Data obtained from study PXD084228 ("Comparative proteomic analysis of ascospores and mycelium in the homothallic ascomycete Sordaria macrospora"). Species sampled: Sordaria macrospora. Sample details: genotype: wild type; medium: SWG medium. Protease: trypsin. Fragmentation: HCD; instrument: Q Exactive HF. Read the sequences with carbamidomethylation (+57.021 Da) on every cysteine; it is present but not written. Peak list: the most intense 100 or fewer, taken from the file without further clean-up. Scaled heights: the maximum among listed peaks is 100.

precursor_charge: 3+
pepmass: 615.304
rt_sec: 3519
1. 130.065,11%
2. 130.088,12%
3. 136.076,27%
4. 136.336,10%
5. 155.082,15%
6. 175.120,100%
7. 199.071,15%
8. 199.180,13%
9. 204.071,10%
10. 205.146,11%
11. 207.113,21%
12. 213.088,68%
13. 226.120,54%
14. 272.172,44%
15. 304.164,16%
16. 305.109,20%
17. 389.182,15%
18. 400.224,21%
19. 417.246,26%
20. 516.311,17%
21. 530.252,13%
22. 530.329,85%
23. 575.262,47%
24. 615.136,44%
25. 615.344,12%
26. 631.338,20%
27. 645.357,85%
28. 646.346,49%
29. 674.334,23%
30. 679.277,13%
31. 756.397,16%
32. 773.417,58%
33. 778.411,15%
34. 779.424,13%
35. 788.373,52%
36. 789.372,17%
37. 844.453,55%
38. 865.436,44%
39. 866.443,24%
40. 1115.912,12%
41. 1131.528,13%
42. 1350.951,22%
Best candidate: YPQWVNPDAQDLLER
Certainty: 0.99
Other candidates: -
Modifications: none | Calculated mass: 1842.8901 Da | Matched intensity: 61% | Backbone bonds with an ion: 11 of 14 | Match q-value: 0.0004 | From protein: cAMP-dependent protein kinase (SMACR_07080, A0A8S8ZHK5) | Position in protein: 438-452 | Protein's organism: Sordaria macrospora | Precursor neutral mass: 1842.890 Da
Peak assignments:
175.120  y1
304.164  y2
417.246  y3
530.329  y4
645.357  y5
773.417  y6
844.453  y7
389.182  b3
575.262  b4
674.334  b5
788.373  b6
400.224  y3-NH3
756.397  y6-NH3
213.088  PD internal
226.120  PQ internal
136.076  imm(Y)
789.372  b6 M+1